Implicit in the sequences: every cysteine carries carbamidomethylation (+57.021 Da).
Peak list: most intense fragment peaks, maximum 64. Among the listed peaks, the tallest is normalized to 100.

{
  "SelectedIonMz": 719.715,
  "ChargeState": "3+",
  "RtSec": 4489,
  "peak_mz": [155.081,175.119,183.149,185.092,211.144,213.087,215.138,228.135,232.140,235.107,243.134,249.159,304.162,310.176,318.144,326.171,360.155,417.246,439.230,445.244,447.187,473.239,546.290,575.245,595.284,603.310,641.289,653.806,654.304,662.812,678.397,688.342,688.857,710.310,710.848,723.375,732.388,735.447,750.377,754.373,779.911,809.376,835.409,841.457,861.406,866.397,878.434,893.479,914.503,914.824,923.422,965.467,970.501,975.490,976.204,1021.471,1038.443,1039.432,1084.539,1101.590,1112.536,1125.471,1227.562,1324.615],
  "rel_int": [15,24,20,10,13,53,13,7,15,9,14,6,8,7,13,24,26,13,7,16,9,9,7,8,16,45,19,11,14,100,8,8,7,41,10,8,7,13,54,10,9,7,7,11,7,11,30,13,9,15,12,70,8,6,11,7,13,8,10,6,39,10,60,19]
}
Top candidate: GSGGLGGLLASWGETTKEPIAR (0.60)
Fragment ions: {"175.119": "y1", "723.375": "y13(2+)", "779.911": "y14(2+)", "893.479": "y17(2+)", "1101.590": "y10"}
Probable second peptide in the scan: LPDFSQFGEIER/2 at m/z 719.35, with b2 211.144, y2 304.162, b3 326.171, y3 417.246, b4 473.239, y4 546.290, y5 603.310, y6 750.377, y7 878.434, y8 965.467, y9 1112.536, y10 1227.562, y11 1324.615

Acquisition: The sample material stems from Ectocarpus siliculosus. Recorded for this sample: strain: Ec32; material: histones from isolated nuclei; extract: acid-extracted histones, SDS-PAGE gel band, protease digest. Proteins were digested with trypsin. Instrument: Q Exactive HF-X, HCD.